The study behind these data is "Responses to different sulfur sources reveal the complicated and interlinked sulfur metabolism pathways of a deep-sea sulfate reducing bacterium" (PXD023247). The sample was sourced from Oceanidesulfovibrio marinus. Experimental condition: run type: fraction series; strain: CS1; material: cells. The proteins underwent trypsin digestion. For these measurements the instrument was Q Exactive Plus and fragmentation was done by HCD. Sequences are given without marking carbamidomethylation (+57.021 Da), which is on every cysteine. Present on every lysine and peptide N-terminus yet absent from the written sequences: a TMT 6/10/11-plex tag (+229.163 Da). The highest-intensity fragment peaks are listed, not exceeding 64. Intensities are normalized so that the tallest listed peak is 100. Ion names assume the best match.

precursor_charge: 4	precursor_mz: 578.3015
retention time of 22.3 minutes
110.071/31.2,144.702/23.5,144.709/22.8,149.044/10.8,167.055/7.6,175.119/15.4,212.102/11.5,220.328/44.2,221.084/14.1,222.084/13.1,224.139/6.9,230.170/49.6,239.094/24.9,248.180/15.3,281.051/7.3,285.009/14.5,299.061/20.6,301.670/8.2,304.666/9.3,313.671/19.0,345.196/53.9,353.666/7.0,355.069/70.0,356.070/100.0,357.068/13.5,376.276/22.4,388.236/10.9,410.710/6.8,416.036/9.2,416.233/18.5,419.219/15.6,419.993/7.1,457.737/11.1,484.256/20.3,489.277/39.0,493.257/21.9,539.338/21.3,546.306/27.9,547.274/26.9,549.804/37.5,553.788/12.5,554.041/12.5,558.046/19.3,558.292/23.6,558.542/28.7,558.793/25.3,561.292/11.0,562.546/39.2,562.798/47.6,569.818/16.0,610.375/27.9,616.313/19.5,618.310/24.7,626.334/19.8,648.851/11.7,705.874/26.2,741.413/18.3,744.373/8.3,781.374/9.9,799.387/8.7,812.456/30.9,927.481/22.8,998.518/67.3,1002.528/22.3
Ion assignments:
  175.119 y1 +R
  489.277 y4 +TNV
  626.334 y5 +H
  313.671 y5^2
  419.219 y7^2 +PN
  561.292 y10^2 +LGN
  304.666 y5-H2O^2
  410.710 y7-NH3^2
  110.071 immonium H
  230.170 cleaved tag
Rank 1: NGVDAGSM[+15.9949]VLLGNPNHTNVR (highly likely)
Modified residues: oxidation on M8
Molecular formula: C93[13C]4H161N30[15N]O32S
Precursor mass error: +0.9 ppm
Explained intensity: 15%
Measured neutral mass: 2309.177 Da
Stretches of unproven order: N1-L10, L11-N13, P14-N15, T17-V19